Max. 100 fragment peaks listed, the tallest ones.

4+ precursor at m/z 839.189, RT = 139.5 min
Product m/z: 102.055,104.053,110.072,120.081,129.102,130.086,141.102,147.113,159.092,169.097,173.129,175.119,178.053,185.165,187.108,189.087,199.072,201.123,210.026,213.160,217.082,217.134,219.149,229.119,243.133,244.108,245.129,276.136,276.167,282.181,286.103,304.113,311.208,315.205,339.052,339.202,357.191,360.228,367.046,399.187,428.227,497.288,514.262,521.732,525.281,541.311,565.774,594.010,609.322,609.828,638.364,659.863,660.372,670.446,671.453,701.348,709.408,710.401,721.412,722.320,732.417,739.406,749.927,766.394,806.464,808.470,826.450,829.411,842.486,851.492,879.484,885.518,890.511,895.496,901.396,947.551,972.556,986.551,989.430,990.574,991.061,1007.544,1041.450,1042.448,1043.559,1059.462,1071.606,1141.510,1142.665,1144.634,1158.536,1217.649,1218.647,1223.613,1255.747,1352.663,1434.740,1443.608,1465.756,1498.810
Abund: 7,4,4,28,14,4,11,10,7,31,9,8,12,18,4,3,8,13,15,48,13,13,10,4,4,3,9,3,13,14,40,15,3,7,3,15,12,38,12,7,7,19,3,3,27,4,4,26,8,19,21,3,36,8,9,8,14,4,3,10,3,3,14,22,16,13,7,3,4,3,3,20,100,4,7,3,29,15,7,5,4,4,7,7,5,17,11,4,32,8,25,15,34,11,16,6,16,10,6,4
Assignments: y1 +K 147.113, y6 660.372, y8 +PK 885.518, y9 +S 972.556, y10 +V 1071.606, y11 +A 1142.665, y12 +I 1255.747, y13 2+ +W 721.412, y14 2+ +G 749.927, y15 2+ +L 806.464, y17 2+ +PA 890.511, y17 3+ 594.010, y19 2+ +SI 990.574, b8 901.396, b10 +SA 1059.462, b11 +V 1158.536, y1-H2O 129.102, y1-NH3 130.086, y24-NH3 2+ 1218.647, b10-H2O 1041.450, b10-NH3 1042.448, b10-NH3 2+ 521.732, b11-NH3 1141.510, b14-H2O 1443.608, b14-H2O 2+ 722.320, int. IPA 282.181, int. SES-H2O 286.103, int. SES 304.113, int. PALG 339.202, int. LGW 357.191, int. ALGW 428.227, int. PALGW 525.281, int. PALGWI 638.364, imm(E) 102.055, imm(M) 104.053, imm(H) 110.072, imm(F) 120.081, imm(W) 159.092
Best candidate: GSNMFNHLSAVSESIPALGWIAVSPKPGPYVK
Estimated probability: 0.90
Formula: C154H237N39O43S | Calculated mass: 3352.7278 Da | Bonds covered: 15 of 31 | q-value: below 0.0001 | Organism: Homo sapiens | Precursor neutral mass: 3352.727 Da

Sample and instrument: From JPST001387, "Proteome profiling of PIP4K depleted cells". Source organism: Homo sapiens. Sample details: strain: U2OS; material: cells. Proteins were digested with trypsin. Instrument: Q Exactive.